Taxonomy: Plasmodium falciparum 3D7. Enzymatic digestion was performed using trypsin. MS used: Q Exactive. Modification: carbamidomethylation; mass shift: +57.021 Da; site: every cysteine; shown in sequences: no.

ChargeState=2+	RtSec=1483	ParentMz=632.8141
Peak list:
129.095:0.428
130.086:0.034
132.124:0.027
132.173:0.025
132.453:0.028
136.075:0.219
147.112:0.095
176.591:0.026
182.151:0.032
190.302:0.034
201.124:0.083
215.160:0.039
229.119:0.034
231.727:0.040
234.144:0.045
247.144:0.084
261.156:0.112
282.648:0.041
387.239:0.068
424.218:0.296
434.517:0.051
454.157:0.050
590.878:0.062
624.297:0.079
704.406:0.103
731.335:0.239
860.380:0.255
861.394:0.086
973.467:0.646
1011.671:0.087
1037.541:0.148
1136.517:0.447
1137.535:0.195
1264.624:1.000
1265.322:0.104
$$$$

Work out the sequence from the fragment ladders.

The precursor m/z of 632.8141 at charge 2+ translates to a neutral mass of 1263.614 Da.

y ladder, read from the C-terminal end, beginning with water plus a proton (19.018):
y1 147.112: +128.094 = K
y ion 261.156: +114.044 = perhaps N, or G + G
y ion 424.218: +163.062 = Y
y ion 731.335: +307.117 = maybe C(+57.02) + F; order not shown
y ion 860.380: +129.045 = E
y ion 973.467: +113.087 = L/I
y ion 1136.517: +163.050 = Y
Beyond the last y ion, up to the whole peptide (MH+): 128.10 = K

Reading, N- to C-terminus: KYLE[307.117]Y[114.044]K (unresolved stretches are given as masses). Each L may be isoleucine.

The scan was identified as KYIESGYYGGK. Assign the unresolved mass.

SGY accounts for the 307.117 gap (calc. 307.117).
GG accounts for the 114.044 gap (calc. 114.043).
Whole peptide: calculated 1263.614 Da, measured 1263.614.

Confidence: 99%
Interpreted peaks:
ion	m/z
y1-NH3	130.09
imm. Y	136.08
y1	147.11
y3	261.16
b3-H2O	387.24
y4	424.22
parent-NH3^2	624.30
y7	731.34
y8	860.38
y9	973.47
y10	1136.52
parent	1264.62